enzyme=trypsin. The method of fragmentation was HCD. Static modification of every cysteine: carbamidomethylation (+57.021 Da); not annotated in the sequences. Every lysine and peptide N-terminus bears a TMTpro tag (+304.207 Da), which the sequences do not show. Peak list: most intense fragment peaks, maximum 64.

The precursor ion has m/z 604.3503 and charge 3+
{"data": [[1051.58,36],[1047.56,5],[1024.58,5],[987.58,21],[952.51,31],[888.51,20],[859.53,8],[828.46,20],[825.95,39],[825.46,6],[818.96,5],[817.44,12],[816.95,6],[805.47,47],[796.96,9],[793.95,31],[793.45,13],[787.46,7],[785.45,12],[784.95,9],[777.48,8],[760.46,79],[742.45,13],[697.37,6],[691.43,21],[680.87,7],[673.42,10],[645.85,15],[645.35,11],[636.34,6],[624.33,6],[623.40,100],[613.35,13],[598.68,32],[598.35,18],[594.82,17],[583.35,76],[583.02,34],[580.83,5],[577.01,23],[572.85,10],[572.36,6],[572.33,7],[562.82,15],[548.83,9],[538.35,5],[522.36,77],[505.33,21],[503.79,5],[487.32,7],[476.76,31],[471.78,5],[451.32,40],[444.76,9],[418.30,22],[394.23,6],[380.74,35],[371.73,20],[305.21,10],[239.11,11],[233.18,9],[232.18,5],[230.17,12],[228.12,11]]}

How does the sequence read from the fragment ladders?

For precursor m/z 604.3503 and charge 3+: neutral mass 1810.029 Da.

y ions in order from the C-terminus, measured from water plus a proton (19.018):
y1 451.32: +432.30 = K(+304.21)
y2 522.36: +71.04 = A
y3 623.40: +101.04 = T
y4 760.46: +137.06 = H
y5 859.53: +99.07 = V
Delta mass, final y ion to intact peptide (MH+): 951.51 = a gap, not read here

From the N-terminus, the b series, with one proton (1.007) as its origin:
b1 418.30: +417.29 = L/I with the terminal +304.21
b2 505.33: +87.03 = S
b4 691.43: +186.10 = perhaps S + V (order unknown)
b5 805.47: +114.04 = N
b6 952.51: +147.04 = M(+15.99)
b7 1051.58: +99.07 = V

What the steps support is LS<gap 186.10>NM[Oxidation]VHTAK; they leave the rest open. L = Leu or Ile.

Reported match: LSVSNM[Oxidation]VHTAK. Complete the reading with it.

186.10: VS, 186.100 by calculation
Total: 1810.027 Da calculated, 1810.029 Da from the precursor.

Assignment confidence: 99%
Peak assignments: 623.40: y(3), 760.46: y(4), 522.36: y(2), 805.47: b(5), 451.32: y(1), 1051.58: b(7), 380.74: y(4)++, 583.02: prec-CH4SO+++, 598.68: prec-H2O+++ isotope, 952.51: b(6), 418.30: b(1), 987.58: b(7)-CH4SO, 691.43: b(4), 505.33: b(2), 371.73: y(4)-H2O++, 888.51: b(6)-CH4SO, 598.35: prec-H2O+++, 594.82: b(8)++, 645.85: b(9)++ isotope, 742.45: y(4)-H2O, 645.35: b(9)++, 239.11: int. HT, 673.42: b(4)-H2O, 305.21: whole tag, 859.53: y(5), 777.48: a(5), 680.87: b(10)++, 487.32: b(2)-H2O, 787.46: b(5)-H2O, 636.34: b(9)-H2O++, 697.37: y(10)++, 503.79: y(6)++, 471.78: y(6)-CH4SO++